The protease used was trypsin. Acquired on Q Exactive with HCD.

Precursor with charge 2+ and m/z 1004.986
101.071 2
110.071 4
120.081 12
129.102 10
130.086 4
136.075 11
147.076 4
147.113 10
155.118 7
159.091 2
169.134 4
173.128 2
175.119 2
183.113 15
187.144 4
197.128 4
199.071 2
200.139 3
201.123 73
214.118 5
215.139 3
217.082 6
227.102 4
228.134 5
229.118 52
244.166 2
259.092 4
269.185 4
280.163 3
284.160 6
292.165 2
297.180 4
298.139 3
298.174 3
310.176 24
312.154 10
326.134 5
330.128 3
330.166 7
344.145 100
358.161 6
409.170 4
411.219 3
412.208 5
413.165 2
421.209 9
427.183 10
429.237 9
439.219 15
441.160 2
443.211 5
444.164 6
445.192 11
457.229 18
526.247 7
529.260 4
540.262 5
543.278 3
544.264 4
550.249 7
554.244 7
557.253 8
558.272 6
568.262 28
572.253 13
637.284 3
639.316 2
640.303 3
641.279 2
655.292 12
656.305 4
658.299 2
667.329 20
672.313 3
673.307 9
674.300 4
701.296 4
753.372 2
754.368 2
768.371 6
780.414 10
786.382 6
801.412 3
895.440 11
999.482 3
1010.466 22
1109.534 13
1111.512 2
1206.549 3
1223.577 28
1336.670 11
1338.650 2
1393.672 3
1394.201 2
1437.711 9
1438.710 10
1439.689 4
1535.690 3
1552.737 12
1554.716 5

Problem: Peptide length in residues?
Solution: 17 residues.

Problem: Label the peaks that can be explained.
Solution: {"147.113": "y1 +K", "310.176": "y2 +Y", "439.219": "y3 +E", "568.262": "y4 +E", "667.329": "y5 +V", "780.414": "y6 +I", "895.440": "y7 +D", "1010.466": "y8 +D", "1109.534": "y9 +V", "1223.577": "y10 +N", "1336.670": "y11 +L", "1437.711": "y12 +T", "1552.737": "y13 +D", "229.118": "b2 +N[+0.9840]L", "344.145": "b3 +D", "457.229": "b4 +L", "572.253": "b5 +D", "673.307": "b6 +T", "786.382": "b7 +L", "129.102": "y1-H2O", "130.086": "y1-NH3", "292.165": "y2-H2O", "421.209": "y3-H2O", "550.249": "y4-H2O", "1206.549": "y10-NH3", "326.134": "b3-H2O", "554.244": "b5-H2O", "655.292": "b6-H2O", "768.371": "b7-H2O", "201.123": "a2", "429.237": "a4", "544.264": "a5", "187.144": "internal TL-CO", "197.128": "internal TL-H2O", "199.071": "internal DT-H2O", "200.139": "internal LN-CO", "214.118": "internal NV", "215.139": "internal TL", "217.082": "internal DT", "228.134": "internal LN", "259.092": "internal EE", "312.154": "internal LDT-H2O", "330.128": "internal VDD", "330.166": "internal LDT", "358.161": "internal VEE", "443.211": "internal VDDI", "445.192": "internal DLDT", "136.075": "Y immonium", "1438.710": "y12 isotope"}

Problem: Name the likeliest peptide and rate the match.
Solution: N[+0.9840]LDLDTLNVDDIVEEYK
ID confidence: firm

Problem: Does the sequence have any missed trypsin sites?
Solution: It has none.

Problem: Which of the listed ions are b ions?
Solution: b2, b3, b4, b5, b6 and b7.

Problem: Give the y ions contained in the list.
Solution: y1, y2, y3, y4, y5, y6, y7, y8, y9, y10, y11, y12 and y13.

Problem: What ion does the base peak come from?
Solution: That's b3 at m/z 344.145, in other words the first 3 residues (NLD), charge 1+.